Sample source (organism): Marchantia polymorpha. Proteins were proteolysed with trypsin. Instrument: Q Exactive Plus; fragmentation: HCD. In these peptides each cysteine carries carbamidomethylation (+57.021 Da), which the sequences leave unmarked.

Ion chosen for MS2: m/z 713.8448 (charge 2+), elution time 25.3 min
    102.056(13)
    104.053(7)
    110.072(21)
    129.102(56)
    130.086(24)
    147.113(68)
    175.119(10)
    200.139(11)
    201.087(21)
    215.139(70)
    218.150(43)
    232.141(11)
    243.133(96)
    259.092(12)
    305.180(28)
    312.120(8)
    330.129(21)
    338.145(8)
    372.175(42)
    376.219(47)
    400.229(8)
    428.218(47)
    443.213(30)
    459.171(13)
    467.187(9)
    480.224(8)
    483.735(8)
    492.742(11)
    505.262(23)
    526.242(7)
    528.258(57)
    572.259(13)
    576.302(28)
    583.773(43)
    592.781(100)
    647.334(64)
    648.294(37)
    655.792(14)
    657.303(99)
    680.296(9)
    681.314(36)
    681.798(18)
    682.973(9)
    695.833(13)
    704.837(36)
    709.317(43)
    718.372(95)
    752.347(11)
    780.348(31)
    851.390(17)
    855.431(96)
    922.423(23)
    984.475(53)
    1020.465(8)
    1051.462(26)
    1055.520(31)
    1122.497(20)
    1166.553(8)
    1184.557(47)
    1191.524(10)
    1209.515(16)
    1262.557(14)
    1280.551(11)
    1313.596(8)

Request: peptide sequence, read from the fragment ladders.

From precursor m/z 713.8448 and charge 2+, the neutral mass comes to 1425.675 Da.

Reading the y ions from the C-terminus, with water plus a proton (19.018) as the start:
y1 147.113: +128.095 = K
y2 218.150: +71.037 = A
y3 305.180: +87.030 = S
y4 376.219: +71.039 = A
y5 505.262: +129.043 = E
y6 576.302: +71.040 = A
y7 647.334: +71.032 = A
y8 718.372: +71.038 = A
y9 855.431: +137.059 = H
y10 984.475: +129.044 = E
y11 1055.520: +71.045 = A
y12 1184.557: +129.037 = E
y13 1313.596: +129.039 = E
What is left from the last y ion to MH+: 113.09 = L/I

With a proton (1.007) as the starting point, the b ladder from the N-terminus reads:
b2 243.133: +242.126 = a gap, perhaps E + L/I, or K + N
b3 372.175: +129.042 = E
b4 443.213: +71.038 = A
b5 572.259: +129.046 = E
b6 709.317: +137.058 = H
b7 780.348: +71.031 = A
b8 851.390: +71.042 = A
b9 922.423: +71.033 = A
b10 1051.462: +129.039 = E
b11 1122.497: +71.035 = A
Final b -> MH+ less water: 286.17 = residues not identified by this step

We match the spectrum to IEEAEHAAAEASAK, calculated mass 1425.674 Da. Caveat: nothing in these steps tells L from I.

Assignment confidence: 99%
Ions assigned: [(592.781, "y(12)++"), (657.303, "y(13)++"), (243.133, "b(2)"), (855.431, "y(9)"), (718.372, "y(8)"), (215.139, "a(2)"), (147.113, "y(1)"), (647.334, "y(7)"), (528.258, "y(11)++"), (129.102, "y(1)-H2O"), (984.475, "y(10)"), (376.219, "y(4)"), (1184.557, "y(12)"), (428.218, "y(9)++"), (583.773, "y(12)-H2O++"), (218.150, "y(2)"), (709.317, "b(6)"), (372.175, "b(3)"), (648.294, "y(13)-H2O++"), (704.837, "precursor-H2O++"), (1055.520, "y(11)"), (780.348, "b(7)"), (443.213, "b(4)"), (576.302, "y(6)"), (305.180, "y(3)"), (1051.462, "b(10)"), (130.086, "y(1)-NH3"), (922.423, "b(9)"), (505.262, "y(5)"), (330.129, "int(EEA)"), (201.087, "int(EA)"), (110.072, "Imm-H"), (1122.497, "b(11)"), (851.390, "b(8)"), (1262.557, "b(13)-H2O"), (572.259, "b(5)"), (459.171, "int(EEAE)"), (102.056, "Imm-E"), (259.092, "int(EE)"), (200.139, "y(2)-H2O"), (492.742, "y(10)++"), (1191.524, "b(12)-H2O"), (467.187, "int(EAEH)"), (338.145, "int(AEH)"), (312.120, "int(EEA-H2O)"), (483.735, "y(10)-H2O++"), (1166.553, "y(12)-H2O"), (1313.596, "y(13)"), (526.242, "b(10)++")]